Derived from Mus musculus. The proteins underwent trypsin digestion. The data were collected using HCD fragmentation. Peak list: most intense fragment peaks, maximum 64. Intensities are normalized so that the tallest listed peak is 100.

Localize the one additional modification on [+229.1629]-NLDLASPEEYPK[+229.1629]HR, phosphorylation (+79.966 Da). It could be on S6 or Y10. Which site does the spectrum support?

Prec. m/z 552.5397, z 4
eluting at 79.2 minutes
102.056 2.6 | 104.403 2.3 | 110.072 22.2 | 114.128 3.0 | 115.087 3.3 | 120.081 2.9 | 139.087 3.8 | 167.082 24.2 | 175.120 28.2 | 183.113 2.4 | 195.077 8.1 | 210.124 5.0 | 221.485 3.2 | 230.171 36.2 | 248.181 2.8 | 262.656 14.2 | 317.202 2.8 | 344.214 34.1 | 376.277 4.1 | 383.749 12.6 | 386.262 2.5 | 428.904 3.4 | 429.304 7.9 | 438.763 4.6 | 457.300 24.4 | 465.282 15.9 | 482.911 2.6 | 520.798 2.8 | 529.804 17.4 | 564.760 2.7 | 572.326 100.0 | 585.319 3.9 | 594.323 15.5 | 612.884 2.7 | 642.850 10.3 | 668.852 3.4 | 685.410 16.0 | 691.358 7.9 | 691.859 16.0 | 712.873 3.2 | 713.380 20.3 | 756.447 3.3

The modification must be on S6, not on Y10, to fit y5 2+ at 465.282, y6 2+ at 529.804 and y7 2+ at 594.323. The modification sits at S6, so the peptide is [+229.1629]-NLDLAS[+79.9663]PEEYPK[+229.1629]HR.

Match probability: 0.99
Fragment annotation:
- immonium E, 102.056
- immonium H, 110.072
- y1, 175.120
- whole tag, 230.171
- b1, 344.214
- y4 2+, 383.749
- y8 3+, 428.904
- a2, 429.304
- b2, 457.300
- y5 2+, 465.282
- y6-H2O 2+, 520.798
- y6 2+, 529.804
- b3, 572.326
- y7-H2O 2+, 585.319
- y7 2+, 594.323
- y8 2+, 642.850
- b4, 685.410
- y10-H3PO4 2+, 712.873
- b5, 756.447